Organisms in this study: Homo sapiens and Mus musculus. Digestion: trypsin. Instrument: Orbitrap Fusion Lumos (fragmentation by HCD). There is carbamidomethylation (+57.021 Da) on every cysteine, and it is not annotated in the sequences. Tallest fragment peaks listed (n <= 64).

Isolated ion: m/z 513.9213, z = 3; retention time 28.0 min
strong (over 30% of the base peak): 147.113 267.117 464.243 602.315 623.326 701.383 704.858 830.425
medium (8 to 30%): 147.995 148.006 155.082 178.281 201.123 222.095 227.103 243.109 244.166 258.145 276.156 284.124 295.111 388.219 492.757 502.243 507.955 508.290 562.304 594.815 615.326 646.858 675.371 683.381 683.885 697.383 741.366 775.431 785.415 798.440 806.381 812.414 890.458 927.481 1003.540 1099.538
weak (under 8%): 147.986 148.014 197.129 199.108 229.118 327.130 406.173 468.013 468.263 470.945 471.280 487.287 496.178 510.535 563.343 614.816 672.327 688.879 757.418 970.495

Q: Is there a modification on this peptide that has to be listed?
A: The answer is no.

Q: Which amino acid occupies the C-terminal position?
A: That is lysine (K).

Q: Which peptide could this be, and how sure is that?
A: MYGGQIDERTLEK
Confidence: 0.99
Runners-up: nothing close

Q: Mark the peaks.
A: [(147.113, "y1"), (276.156, "y2"), (775.431, "y6"), (388.219, "y6²⁺"), (890.458, "y7"), (1003.540, "y8"), (594.815, "y10²⁺"), (623.326, "y11²⁺"), (704.858, "y12²⁺"), (295.111, "b2"), (258.145, "y2-H2O"), (757.418, "y6-H2O"), (614.816, "y11-NH3²⁺"), (267.117, "a2"), (243.109, "internal GGQ"), (406.173, "internal YGGQ")]